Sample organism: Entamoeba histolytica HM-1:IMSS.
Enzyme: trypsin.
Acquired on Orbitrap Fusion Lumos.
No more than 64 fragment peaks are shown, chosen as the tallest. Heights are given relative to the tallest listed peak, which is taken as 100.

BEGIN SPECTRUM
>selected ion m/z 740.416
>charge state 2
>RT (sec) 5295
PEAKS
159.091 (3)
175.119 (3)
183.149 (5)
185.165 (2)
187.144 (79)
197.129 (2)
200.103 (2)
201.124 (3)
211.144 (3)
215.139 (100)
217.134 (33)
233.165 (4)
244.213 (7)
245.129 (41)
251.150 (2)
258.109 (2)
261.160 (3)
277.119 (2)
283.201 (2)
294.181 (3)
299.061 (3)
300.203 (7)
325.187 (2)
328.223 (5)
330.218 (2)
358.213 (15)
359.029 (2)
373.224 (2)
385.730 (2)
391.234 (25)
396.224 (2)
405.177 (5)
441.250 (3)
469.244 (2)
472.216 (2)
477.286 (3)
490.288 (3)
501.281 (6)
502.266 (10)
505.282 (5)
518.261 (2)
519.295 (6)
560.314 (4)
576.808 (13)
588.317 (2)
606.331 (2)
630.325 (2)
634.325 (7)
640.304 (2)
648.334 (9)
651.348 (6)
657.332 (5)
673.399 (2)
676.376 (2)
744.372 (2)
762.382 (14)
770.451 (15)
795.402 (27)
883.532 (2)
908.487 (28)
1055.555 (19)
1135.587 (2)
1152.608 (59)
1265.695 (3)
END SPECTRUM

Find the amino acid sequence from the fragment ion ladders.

The neutral mass is 1478.817 Da for the 2+ precursor at m/z 740.416.

The y-ion series, read from the C-terminus, with a start of 19.018 (water plus a proton):
y2 294.181: +275.163 = tentatively F + K, order unknown
y3 391.234: +97.053 = P
y4 519.295: +128.061 = Q
y5 648.334: +129.039 = E
y6 795.402: +147.068 = F
y7 908.487: +113.085 = L/I
y8 1055.555: +147.068 = F
y9 1152.608: +97.053 = P
y10 1265.695: +113.087 = L/I
Step from the final y ion to the whole peptide (MH+): 214.13 = tentatively L/I + T, order unknown

Take a proton (1.007) as the start and read the b series from the N-terminus:
b2 215.139: +214.132 = tentatively L/I + T, order unknown
b3 328.223: +113.084 = L/I

From these steps alone: [214.132]LPFLFEQP[275.163]. I and L are not distinguished.

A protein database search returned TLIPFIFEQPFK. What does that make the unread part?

214.132: TL, 214.132 by calculation
275.163: FK, 275.163 by calculation
Total: 1478.817 Da calculated, 1478.817 Da from the precursor.

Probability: 0.99
Assigned peaks: 215.139: b2 | 187.144: a2 | 1152.608: y9 | 245.129: internal PF | 217.134: internal PF-28 | 908.487: y7 | 795.402: y6 | 391.234: y3 | 1055.555: y8 | 358.213: internal IPF | 762.382: internal PFIFEQ | 576.808: y9^2 | 502.266: y4-17 | 648.334: y5 | 634.325: internal PFIFE | 519.295: y4 | 501.281: y4-18 | 405.177: internal FEQ | 183.149: internal IP-28 | 328.223: b3 | 505.282: internal PFIF | 233.165: internal FI-28 | 294.181: y2 | 1265.695: y10 | 261.160: internal FI | 211.144: internal IP | 1135.587: y9-17 | 258.109: internal EQ | 277.119: internal FE | 630.325: y5-18 | 373.224: y3-18 | 518.261: internal IFEQ | 197.129: b2-18